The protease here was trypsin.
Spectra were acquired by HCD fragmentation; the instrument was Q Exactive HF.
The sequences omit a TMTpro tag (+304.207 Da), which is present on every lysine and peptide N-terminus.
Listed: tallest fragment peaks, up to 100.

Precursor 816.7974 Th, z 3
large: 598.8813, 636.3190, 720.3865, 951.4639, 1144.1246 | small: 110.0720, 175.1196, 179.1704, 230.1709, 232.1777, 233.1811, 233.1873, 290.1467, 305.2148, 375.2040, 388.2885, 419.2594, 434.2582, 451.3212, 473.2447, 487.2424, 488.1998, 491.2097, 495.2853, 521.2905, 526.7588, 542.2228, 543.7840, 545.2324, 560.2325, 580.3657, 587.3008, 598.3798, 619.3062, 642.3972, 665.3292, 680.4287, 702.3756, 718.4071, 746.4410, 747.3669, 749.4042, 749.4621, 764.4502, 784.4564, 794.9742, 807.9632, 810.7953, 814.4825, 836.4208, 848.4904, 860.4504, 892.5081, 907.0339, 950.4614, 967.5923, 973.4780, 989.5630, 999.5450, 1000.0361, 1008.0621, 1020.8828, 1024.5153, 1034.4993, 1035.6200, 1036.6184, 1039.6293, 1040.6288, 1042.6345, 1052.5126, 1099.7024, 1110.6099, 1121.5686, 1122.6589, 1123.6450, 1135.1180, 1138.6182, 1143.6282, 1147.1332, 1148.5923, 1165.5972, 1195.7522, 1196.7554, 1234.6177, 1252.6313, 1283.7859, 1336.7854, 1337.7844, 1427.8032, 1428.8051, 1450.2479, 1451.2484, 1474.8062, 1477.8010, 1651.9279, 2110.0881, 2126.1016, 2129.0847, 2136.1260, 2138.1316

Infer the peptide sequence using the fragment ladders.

The 3+ precursor at m/z 816.7974 corresponds to a neutral mass of 2447.370 Da.

y ladder from the C-terminus, baseline water + proton = 19.018:
y1 451.3212: +432.3034 = K(+304.21)
y2 580.3657: +129.0445 = E
y4 1099.7024: +519.3367 = a gap that fits K(+304.21) + S (order open)
y5 1196.7554: +97.0530 = P
y6 1283.7859: +87.0305 = S
What is left from the last y ion to MH+: 1164.59 = unidentified residues

b ladder as read from the N-terminus, with a proton (1.007) as the base:
b1 434.2582: +433.2509 = E with the terminal +304.21
b2 521.2905: +87.0323 = S
b3 636.3190: +115.0285 = D
b4 749.4042: +113.0852 = L/I
b6 951.4639: +202.0597 = a gap that fits A + M, or C + V, or D + S (order open)
b7 1052.5126: +101.0487 = T
b8 1165.5972: +113.0846 = L/I
b9 1252.6313: +87.0341 = S

Reading, N- to C-terminus: ESDL{202.0597}TLSP{519.3367}EK (unresolved stretches are given as masses). Mass does not tell L from I, so L stands for either.

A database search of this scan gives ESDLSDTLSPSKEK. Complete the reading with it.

SD accounts for the 202.0597 gap (calc. 202.059).
SK[TMTpro] accounts for the 519.3367 gap (calc. 519.334).
Calculated mass 2447.358 Da; observed 2447.370 Da.

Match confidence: 0.99
Peak assignments: b3+ (636.3190), b6+ (951.4639), y5++ (598.8813), y1+ (451.3212), y5+ (1196.7554), b1+ (434.2582), b4+ (749.4042), b7+ (1052.5126), b9+ (1252.6313), cleaved tag (305.2148), y6++ (642.3972), y6+ (1283.7859), b8+ (1165.5972), y2+ (580.3657), y8++ (749.4621), b9-H2O+ (1234.6177), b7-H2O+ (1034.4993), y4+ (1099.7024), b2+ (521.2905), internal PSKE (746.4410), y11++ (907.0339), y13++ (1008.0621), precursor-H2O+++ (810.7953), a7+ (1024.5153)